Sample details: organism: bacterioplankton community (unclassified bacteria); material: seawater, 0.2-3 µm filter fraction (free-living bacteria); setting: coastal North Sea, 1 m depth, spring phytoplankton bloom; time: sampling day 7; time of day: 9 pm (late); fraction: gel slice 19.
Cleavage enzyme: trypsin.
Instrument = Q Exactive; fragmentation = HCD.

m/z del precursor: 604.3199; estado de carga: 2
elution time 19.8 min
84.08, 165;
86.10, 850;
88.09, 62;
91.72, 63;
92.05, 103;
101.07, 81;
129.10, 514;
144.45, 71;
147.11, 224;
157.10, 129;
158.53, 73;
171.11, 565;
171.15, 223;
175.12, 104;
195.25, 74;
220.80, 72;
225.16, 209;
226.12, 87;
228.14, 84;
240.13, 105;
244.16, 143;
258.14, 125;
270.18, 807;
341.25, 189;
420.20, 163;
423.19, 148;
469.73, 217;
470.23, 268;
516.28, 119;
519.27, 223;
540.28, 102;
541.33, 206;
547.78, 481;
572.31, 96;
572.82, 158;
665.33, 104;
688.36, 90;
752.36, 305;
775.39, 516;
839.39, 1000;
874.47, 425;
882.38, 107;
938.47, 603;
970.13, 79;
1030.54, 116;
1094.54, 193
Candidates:
* IGVVSSNKM(ox)EK (confidence 99%)
Theoretical neutral mass: 1206.6278 Da
Share of listed intensity explained: 72%
Backbone bonds with an ion: 8 of 10
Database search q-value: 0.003
Order not fixed by the main ion series: N7-K8, M9-E10
Ion assignments: 839.39 y7, 86.10 L/I immonium, 270.18 b3, 938.47 y8, 171.11 b2, 775.39 y7-CH4SO, 129.10 y1-H2O, 547.78 y10^2, 874.47 y8-CH4SO, 752.36 y6, 147.11 y1, 519.27 y9^2, 469.73 y8^2, 1094.54 y10, 84.08 K-NH3 immonium, 420.20 y7^2, 423.19 y3, 157.10 internal-GV, 258.14 y2-H2O, 665.33 y5, 688.36 y6-CH4SO